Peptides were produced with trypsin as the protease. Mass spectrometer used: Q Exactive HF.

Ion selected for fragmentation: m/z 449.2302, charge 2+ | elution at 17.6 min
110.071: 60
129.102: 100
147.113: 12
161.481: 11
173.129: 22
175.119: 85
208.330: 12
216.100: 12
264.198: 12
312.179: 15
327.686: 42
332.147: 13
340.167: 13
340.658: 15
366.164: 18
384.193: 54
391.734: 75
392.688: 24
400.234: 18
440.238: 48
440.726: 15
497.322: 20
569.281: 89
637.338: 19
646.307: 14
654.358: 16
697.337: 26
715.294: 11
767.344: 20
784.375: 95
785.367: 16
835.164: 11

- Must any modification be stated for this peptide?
  No, there is none to report.

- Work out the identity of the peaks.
  - immonium H, 110.071
- a2, 173.129
- y1, 175.119
- internal SQ, 216.100
- y2, 312.179
- y5-H2O^2+, 340.167
- y5-NH3^2+, 340.658
- y6^2+, 392.688
- y3, 440.238
- p-NH3^2+, 440.726
- y4, 569.281
- y5, 697.337
- y6-NH3, 767.344
- y6, 784.375

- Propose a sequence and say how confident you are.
  - LSQEQHR - 0.99

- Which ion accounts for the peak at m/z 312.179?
  That's y2 at m/z 312.179, in other words the last 2 residues (HR), charge 1+.

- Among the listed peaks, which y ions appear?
  y1, y2, y3, y4, y5 and y6.